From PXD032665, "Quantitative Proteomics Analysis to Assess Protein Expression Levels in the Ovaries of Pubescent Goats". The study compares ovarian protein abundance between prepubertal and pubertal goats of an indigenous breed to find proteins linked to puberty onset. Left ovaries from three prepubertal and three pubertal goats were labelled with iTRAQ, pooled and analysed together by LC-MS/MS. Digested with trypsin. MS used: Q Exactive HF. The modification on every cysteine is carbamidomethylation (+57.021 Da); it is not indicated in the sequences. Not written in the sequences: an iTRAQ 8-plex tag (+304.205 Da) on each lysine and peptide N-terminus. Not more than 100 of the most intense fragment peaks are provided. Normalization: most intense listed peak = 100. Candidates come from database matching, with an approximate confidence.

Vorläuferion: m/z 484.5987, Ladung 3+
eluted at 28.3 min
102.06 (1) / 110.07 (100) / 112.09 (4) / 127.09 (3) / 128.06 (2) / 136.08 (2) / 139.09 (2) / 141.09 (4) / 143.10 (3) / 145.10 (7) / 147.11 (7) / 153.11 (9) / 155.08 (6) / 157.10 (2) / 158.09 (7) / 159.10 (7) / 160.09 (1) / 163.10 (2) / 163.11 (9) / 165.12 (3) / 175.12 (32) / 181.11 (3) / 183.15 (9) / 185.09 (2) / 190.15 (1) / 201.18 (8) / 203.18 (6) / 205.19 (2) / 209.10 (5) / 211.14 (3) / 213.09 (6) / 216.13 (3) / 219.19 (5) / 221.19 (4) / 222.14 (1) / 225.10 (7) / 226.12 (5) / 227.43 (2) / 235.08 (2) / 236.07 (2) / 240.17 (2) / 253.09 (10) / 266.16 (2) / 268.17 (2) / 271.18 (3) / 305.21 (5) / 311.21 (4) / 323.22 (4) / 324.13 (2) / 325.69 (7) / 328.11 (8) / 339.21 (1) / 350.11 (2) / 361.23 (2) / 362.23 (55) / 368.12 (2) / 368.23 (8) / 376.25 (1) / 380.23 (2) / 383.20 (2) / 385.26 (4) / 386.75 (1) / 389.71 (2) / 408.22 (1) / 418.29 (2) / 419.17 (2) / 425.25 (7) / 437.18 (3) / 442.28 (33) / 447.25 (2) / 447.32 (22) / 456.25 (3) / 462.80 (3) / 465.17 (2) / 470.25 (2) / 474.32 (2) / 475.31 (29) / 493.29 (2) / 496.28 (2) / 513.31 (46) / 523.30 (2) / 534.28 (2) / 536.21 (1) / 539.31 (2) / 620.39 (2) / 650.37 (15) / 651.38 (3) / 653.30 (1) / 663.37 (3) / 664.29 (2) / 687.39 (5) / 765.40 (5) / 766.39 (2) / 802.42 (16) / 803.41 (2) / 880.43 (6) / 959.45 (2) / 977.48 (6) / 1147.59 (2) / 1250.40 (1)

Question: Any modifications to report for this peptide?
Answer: No, none to report.

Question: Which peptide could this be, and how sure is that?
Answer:
  GLPDDHAGPIR (0.99)

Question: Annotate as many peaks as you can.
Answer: [(110.07, "immonium H"), (112.09, "immonium R-NH3"), (127.09, "int(GP-CO)"), (155.08, "int(GP)"), (158.09, "y1-NH3"), (175.12, "y1"), (181.11, "int(HA-CO)"), (183.15, "int(LP-CO)"), (185.09, "int(PD-CO)"), (209.10, "int(HA)"), (211.14, "int(LP)"), (213.09, "int(PD)"), (225.10, "int(DH-CO)"), (226.12, "int(AGP)"), (253.09, "int(DH)"), (268.17, "int(GPI)"), (271.18, "y2-NH3"), (305.21, "cleaved tag"), (324.13, "int(DHA)"), (325.69, "y6++"), (328.11, "int(PDD)"), (362.23, "b1"), (368.23, "y3-NH3"), (383.20, "y7++"), (385.26, "y3"), (425.25, "y4-NH3"), (442.28, "y4"), (447.32, "a2"), (465.17, "int(PDDH)"), (470.25, "b6++"), (475.31, "b2"), (496.28, "y5-NH3"), (513.31, "y5"), (534.28, "b8++"), (536.21, "int(PDDHA)"), (650.37, "y6"), (687.39, "b4"), (765.40, "y7"), (802.42, "b5"), (880.43, "y8"), (977.48, "y9")]

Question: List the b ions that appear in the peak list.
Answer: b1, b2, b4, b5, b6 and b8.

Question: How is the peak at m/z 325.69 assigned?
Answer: m/z 325.69 is due to y6++, that is, the last 6 residues (HAGPIR), charge 2+.

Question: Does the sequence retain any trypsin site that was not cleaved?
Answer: No, none.

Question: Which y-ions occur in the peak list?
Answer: y1, y3, y4, y5, y6, y7, y8 and y9.